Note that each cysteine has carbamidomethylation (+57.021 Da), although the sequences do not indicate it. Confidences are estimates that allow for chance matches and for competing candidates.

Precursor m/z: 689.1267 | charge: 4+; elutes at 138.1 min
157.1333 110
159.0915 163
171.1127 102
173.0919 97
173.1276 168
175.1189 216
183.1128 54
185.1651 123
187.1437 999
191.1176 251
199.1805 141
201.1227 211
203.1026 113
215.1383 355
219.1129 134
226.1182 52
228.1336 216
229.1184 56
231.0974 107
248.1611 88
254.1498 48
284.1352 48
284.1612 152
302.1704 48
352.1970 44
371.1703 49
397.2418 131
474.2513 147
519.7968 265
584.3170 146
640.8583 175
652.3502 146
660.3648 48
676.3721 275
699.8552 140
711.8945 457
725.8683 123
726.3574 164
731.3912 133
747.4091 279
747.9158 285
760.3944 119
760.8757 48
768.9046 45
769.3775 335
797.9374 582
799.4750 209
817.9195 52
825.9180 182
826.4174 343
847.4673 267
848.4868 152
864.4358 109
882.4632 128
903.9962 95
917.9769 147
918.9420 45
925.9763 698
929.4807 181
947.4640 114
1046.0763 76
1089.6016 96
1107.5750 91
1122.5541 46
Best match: AFGTSISPWIVTAAALEPFRAPTPPR (probable)
Mods: none
Error: +2.8 ppm
Cleavages seen: 12 of 25
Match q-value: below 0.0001
Species: Ruegeria pomeroyi
Precursor neutral mass: 2752.478 Da
Order not fixed by the main ion series: A1-F2, G3-W9, P18-A21, P22-P25
Explained peaks: immonium W at 159.0915, y1 at 175.1189, a2 at 191.1176, b2 at 219.1129, y5++ at 284.1612, internal TSI at 302.1704, y3-NH3 at 352.1970, internal SPW at 371.1703, y9++ at 519.7968, y10++ at 584.3170, y11++ at 640.8583, y12++ at 676.3721, y13++ at 711.8945, y14++ at 747.4091, y14++ 13C at 747.9158, y15++ at 797.9374, y16++ at 847.4673, b9 at 947.4640

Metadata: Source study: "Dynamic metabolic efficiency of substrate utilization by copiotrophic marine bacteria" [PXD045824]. Species in the dataset: Alteromonas macleodii and Ruegeria pomeroyi DSS-3. Sample conditions: strain: DSS-3; material: cells; medium: glucose + acetate. Protease used: trypsin. Source instrument: Orbitrap Fusion.